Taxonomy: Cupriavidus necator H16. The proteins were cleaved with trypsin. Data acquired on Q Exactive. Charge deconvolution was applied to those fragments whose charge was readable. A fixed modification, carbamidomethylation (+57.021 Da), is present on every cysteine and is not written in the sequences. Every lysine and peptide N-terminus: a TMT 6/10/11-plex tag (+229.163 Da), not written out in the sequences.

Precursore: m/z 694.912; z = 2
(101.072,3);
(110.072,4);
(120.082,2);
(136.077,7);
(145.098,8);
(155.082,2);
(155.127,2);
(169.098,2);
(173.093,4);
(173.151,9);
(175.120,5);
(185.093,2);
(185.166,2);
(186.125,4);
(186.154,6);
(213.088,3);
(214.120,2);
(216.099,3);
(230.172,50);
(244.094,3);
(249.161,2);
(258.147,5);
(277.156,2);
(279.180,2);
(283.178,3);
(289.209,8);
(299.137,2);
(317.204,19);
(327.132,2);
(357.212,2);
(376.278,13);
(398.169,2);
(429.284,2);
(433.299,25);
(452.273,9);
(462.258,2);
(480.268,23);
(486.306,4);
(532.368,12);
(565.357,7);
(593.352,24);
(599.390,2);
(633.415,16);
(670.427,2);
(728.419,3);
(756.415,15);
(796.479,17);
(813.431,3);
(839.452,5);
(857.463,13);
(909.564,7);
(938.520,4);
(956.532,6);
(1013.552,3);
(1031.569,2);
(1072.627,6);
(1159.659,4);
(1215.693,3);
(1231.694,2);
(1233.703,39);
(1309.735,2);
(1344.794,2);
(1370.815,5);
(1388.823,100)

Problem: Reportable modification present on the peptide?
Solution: None to report.

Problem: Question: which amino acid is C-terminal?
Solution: Lysine [K].

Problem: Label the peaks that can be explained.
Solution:
376.278 y1 +K
433.299 y2 +G
532.368 y3 +V
633.415 y4 +T
796.479 y5 +Y
909.564 y6 +L
1072.627 y7 +Y
317.204 b1 +S
480.268 b2 +Y
593.352 b3 +L
756.415 b4 +Y
857.463 b5 +T
956.532 b6 +V
1013.552 b7 +G
462.258 b2-18
839.452 b5-18
938.520 b6-18
289.209 a1
452.273 a2
565.357 a3
728.419 a4
1388.823 precursor
249.161 internal YL-28
258.147 internal TVG
277.156 internal YL
136.077 immonium Y
230.172 intact tag

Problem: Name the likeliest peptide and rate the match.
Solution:
  SYLYTVGK | confident

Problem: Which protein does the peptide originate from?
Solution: Isovaleryl-CoA dehydrogenase, mitochondrial (ivd1, Q0KFA2), residues 303 to 310; the same sequence is also encoded elsewhere (other genes: 1).

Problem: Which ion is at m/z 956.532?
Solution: What appears at m/z 956.532 is b6, namely the first 6 residues (SYLYTV), charge 1+.

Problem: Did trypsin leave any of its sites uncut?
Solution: Missed sites: 0.

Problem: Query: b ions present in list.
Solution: b1, b2, b3, b4, b5, b6 and b7.